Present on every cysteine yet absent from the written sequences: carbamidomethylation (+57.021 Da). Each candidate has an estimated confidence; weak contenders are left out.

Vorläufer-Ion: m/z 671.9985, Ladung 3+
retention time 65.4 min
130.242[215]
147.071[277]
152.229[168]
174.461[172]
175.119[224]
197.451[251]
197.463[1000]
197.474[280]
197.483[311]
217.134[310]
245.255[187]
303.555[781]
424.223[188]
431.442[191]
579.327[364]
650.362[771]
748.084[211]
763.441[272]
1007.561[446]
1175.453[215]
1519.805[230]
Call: ETSVDSATDTPFLAGTFVR 0.90
Formula: C88H136N22O32; Calculated monoisotopic mass: 2012.9691 Da; Precursor error: +2.3 ppm; Explained intensity: 29%; Cleavages seen: 5 of 18; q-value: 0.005; Taxon: Equus caballus
Fragment assignments: y6 = 650.362 | y9 = 1007.561 | y5 = 579.327 | y7 = 763.441 | y1 = 175.119

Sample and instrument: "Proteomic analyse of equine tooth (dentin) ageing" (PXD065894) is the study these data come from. The material is from Equus caballus. Recorded for this sample: material: dentin. Proteins were subjected to digestion with trypsin. The experiment used Q Exactive HF as its mass spectrometer.